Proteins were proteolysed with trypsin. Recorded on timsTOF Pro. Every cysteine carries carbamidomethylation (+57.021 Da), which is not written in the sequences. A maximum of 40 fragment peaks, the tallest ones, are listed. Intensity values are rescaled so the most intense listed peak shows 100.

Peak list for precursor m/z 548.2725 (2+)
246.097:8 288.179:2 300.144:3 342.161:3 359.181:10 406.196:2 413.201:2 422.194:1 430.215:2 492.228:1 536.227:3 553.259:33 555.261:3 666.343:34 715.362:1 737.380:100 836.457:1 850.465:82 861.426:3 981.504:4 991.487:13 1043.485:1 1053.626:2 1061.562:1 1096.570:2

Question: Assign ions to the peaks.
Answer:
m/z 553.259: y4
m/z 666.343: y5
m/z 737.380: y6
m/z 850.465: y7
m/z 981.504: y8
m/z 359.181: b3
m/z 430.215: b4
m/z 536.227: y4-NH3
m/z 492.228: internal AIFC

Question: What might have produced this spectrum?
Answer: NMLAIFCAR (0.90)

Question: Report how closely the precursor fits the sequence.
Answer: Theory gives m/z 548.2755; the error is then -5.5 ppm.

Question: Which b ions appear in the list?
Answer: b3 and b4.

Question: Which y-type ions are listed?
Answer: y4, y5, y6, y7 and y8.

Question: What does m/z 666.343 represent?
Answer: The peak at m/z 666.343 comes from y5, that is, the last 5 residues (IFCAR), charge 1+.